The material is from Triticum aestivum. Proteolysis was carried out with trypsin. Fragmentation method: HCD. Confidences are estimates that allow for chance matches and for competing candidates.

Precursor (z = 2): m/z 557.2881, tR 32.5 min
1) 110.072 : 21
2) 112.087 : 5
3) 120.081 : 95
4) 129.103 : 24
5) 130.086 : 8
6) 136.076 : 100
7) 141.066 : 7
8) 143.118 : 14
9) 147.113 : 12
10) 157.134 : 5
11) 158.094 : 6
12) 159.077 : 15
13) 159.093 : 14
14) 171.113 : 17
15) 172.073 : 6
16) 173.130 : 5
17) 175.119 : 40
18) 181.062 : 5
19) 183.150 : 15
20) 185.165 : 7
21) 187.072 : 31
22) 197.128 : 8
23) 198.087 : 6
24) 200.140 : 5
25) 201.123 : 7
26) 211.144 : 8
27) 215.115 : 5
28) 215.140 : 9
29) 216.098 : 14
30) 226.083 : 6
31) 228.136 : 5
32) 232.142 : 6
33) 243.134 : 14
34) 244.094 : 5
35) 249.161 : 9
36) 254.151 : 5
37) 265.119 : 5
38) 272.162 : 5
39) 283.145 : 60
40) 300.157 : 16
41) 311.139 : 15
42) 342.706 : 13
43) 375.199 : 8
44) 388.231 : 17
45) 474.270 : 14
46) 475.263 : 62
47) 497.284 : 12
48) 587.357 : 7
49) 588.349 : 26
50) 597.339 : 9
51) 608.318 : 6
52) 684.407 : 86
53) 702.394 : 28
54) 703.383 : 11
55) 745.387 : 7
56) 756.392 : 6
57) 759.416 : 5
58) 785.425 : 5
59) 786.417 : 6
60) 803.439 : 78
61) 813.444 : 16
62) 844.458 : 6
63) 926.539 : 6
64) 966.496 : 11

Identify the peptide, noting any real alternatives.
FYTNISGVGR
Conf.: confident

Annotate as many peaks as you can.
[(112.087, "immonium R-17"), (120.081, "immonium F"), (136.076, "immonium Y"), (158.094, "y1-17"), (173.130, "int(IS-28)"), (175.119, "y1"), (198.087, "int(TN-18)"), (200.140, "int(NI-28)"), (201.123, "int(IS)"), (215.115, "y2-17"), (216.098, "int(TN)"), (228.136, "int(NI)"), (232.142, "y2"), (265.119, "int(YT)"), (283.145, "a2"), (311.139, "b2"), (388.231, "y4"), (475.263, "y5"), (588.349, "y6"), (702.394, "y7"), (785.425, "y8-18"), (786.417, "y8-17"), (803.439, "y8"), (966.496, "y9")]

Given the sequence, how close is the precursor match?
The m/z calculates to 557.2880, so the error is +0.2 ppm.

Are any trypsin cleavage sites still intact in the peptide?
No, none.

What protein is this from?
Uncharacterized protein (LOC123097841, A0A3B6JJG7), residues 61 to 70 (not unique: other genes encoding it, 1).